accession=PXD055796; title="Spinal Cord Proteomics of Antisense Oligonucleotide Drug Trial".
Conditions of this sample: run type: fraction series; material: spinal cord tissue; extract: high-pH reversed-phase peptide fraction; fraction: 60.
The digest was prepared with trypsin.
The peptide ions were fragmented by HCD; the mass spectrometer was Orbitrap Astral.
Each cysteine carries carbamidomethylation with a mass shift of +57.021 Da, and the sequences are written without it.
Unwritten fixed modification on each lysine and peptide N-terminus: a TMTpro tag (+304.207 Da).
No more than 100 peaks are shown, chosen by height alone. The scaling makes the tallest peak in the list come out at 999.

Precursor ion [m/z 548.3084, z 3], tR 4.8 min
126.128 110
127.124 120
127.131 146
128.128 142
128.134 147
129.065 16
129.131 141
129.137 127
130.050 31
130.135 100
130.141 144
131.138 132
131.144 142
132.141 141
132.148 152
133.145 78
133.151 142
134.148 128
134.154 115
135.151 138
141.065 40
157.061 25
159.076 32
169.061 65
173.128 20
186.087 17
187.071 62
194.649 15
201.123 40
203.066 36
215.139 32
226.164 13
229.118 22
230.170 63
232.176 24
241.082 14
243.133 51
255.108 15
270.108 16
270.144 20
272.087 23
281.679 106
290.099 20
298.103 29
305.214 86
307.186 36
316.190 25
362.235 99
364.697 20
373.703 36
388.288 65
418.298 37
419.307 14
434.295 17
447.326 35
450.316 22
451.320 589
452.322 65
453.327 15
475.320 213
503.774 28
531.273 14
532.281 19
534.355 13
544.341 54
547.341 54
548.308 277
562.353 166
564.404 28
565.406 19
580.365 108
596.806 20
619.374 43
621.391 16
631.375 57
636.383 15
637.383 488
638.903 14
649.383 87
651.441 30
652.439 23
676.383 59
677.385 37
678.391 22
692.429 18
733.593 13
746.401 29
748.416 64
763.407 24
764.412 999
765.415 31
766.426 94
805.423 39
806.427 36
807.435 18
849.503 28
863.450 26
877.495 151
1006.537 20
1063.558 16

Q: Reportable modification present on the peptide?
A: No modifications to list.

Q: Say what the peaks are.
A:
- 126.128: reporter ion
- 127.124: reporter ion
- 127.131: reporter ion
- 128.128: reporter ion
- 128.134: reporter ion
- 129.131: reporter ion
- 129.137: reporter ion
- 130.135: reporter ion
- 130.141: reporter ion
- 131.138: reporter ion
- 131.144: reporter ion
- 132.141: reporter ion
- 132.148: reporter ion
- 133.145: reporter ion
- 133.151: reporter ion
- 134.148: reporter ion
- 134.154: reporter ion
- 135.151: reporter ion
- 159.076: EG-CO internal
- 169.061: EG-H2O internal
- 173.128: LS-CO internal
- 187.071: EG internal
- 201.123: LS internal
- 203.066: SD internal
- 215.139: LE-CO internal
- 226.164: y1²⁺
- 229.118: DL internal
- 243.133: LE internal
- 272.087: SSD-H2O internal
- 281.679: y2-H2O²⁺
- 290.099: SSD internal
- 305.214: cleaved tag
- 362.235: b1
- 434.295: y1-NH3
- 447.326: a2
- 451.320: y1
- 452.322: y1 13C
- 453.327: y1 13C2
- 475.320: b2
- 532.281: y7-H2O²⁺
- 534.355: a3
- 544.341: b3-H2O
- 548.308: precursor³⁺
- 562.353: b3
- 580.365: y2
- 619.374: y3-H2O
- 621.391: a4
- 631.375: b4-H2O
- 637.383: y3
- 649.383: b4
- 746.401: b5-H2O
- 748.416: y4-H2O
- 764.412: b5
- 765.415: b5 13C
- 766.426: y4
- 849.503: a6
- 877.495: b6
- 1006.537: b7
- 1063.558: b8

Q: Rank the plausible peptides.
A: GLSSDLEGEK [99%]

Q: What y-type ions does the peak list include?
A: y1, y2, y3 and y4.

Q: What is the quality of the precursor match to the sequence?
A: The calculated m/z comes out at 548.3096, for an error of -2.2 ppm.

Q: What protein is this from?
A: A-kinase anchor protein 12 (AKAP12, Q02952), residues 1495 to 1504.